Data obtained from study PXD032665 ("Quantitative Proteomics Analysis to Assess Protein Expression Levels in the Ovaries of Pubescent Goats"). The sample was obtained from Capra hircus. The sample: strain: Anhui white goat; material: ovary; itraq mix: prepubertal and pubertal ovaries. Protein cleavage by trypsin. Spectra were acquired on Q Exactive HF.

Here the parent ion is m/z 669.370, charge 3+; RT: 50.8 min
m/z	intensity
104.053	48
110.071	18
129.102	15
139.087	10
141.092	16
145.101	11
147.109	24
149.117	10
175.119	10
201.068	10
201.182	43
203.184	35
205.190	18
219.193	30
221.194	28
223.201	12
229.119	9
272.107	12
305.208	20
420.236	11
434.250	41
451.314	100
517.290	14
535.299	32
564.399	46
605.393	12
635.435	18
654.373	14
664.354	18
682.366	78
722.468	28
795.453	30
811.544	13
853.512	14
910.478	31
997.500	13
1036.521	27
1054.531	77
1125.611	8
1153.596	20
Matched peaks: M immonium 104.053; internal ID 229.119; tag ion 305.208; b1 434.250; y1 451.314; b2-H2O 517.290; b2 535.299; y2 564.399; y3 635.435; a3 654.373; b3-H2O 664.354; b3 682.366; y4 722.468; b4 795.453; y5 853.512; b5 910.478; b6 997.500; b7-H2O 1036.521; b7 1054.531; b8 1153.596
Possible peptides:
- (+304.21)-ETFIDSGVMSAIK(+304.21)	very high, 99%
Modifications: an iTRAQ 8-plex tag on the N-terminus and an iTRAQ 8-plex tag on K13
Chemical formula: C75[13C]14H148N20[15N]2O27S
Matched intensity: 66%
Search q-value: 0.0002
Observed mass: 2005.088 Da
Order taken from the database: none